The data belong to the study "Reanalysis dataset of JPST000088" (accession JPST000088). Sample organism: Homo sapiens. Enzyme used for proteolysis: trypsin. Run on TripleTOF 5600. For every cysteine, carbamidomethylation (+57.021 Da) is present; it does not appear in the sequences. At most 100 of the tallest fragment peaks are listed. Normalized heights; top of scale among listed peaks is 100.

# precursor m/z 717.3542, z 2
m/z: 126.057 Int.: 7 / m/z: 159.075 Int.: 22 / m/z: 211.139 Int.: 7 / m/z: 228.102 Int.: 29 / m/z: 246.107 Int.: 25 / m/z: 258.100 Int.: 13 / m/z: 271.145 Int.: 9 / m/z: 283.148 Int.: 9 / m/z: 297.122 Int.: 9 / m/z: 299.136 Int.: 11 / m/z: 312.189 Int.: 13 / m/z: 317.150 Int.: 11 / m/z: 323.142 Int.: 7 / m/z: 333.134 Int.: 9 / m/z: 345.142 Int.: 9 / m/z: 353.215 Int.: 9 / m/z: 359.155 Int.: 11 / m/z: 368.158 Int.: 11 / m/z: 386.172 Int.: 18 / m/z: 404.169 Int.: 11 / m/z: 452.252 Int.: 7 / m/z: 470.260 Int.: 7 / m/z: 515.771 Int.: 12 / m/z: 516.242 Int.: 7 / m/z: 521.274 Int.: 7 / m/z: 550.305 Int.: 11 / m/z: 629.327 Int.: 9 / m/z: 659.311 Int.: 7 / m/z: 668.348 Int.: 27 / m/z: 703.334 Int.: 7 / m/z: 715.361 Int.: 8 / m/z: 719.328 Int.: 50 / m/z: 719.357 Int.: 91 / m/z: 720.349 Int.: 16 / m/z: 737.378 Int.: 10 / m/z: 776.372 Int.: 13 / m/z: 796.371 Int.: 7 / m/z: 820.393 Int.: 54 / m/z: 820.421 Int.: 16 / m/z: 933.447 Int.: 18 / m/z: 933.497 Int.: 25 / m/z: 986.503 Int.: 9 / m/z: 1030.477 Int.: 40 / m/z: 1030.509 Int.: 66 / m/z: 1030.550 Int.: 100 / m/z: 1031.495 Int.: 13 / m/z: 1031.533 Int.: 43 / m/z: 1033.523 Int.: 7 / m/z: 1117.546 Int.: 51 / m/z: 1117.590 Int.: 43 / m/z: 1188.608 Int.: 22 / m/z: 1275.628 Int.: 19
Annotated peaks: 719.357 y6+, 820.393 y7+, 933.497 y8+, 1030.550 y9+, 515.771 y9++, 1117.546 y10+, 1188.608 y11+, 1275.628 y12+, 159.075 b2+, 246.107 b3+, 317.150 b4+, 715.361 b8+, 629.327 y12-H2O++, 228.102 b3-H2O+, 299.136 b4-H2O+, 386.172 b5-H2O+, 312.189 internal-PLT
Candidate: SASASPLTPCSVTR - 99%
PTMs: only the fixed ones
Theoretical neutral mass: 1432.6980 Da
Precursor mass error: -2.9 ppm
Cleavages seen: 7 of 13
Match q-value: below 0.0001